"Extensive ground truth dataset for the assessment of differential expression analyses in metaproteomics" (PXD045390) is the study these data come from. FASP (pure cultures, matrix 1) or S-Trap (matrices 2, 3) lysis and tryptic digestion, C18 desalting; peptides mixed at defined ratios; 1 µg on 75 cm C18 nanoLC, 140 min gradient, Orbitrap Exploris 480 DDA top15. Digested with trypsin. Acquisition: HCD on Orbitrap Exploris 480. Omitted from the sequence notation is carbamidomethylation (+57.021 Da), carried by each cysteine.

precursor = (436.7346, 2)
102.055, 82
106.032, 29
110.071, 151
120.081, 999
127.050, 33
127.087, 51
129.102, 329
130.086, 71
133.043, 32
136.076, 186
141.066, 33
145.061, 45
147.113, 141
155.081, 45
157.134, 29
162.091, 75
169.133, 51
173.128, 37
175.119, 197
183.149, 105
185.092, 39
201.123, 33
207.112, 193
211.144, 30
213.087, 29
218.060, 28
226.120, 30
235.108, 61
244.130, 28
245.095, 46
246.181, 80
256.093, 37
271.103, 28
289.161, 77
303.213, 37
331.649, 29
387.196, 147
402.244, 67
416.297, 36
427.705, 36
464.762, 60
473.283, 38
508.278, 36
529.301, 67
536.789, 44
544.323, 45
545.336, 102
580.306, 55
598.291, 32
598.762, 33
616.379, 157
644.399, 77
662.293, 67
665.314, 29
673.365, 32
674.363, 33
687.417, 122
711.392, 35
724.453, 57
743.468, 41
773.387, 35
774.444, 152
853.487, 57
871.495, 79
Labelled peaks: 147.11 (y1) | 246.18 (y2) | 529.30 (y5) | 773.39 (y7) | 387.20 (y7++) | 129.10 (y1-H2O) | 130.09 (y1-NH3) | 169.13 (a2)
Top hit: VPM[Oxidation]PDAVK
How sure: probable, 90%
Mods: oxidation on M3
Chemical formula: C38H65N9O12S
Mass error: +8.4 ppm
Matched intensity: 17%
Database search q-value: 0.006
Another precursor seems to contribute: FSGSGPSAAELKR, charge 3, m/z 436.23; its peaks: 175.12 (y1) | 235.11 (b2) | 303.21 (y2) | 416.30 (y3) | 545.34 (y4) | 616.38 (y5) | 687.42 (y6) | 774.44 (y7) | 871.50 (y8)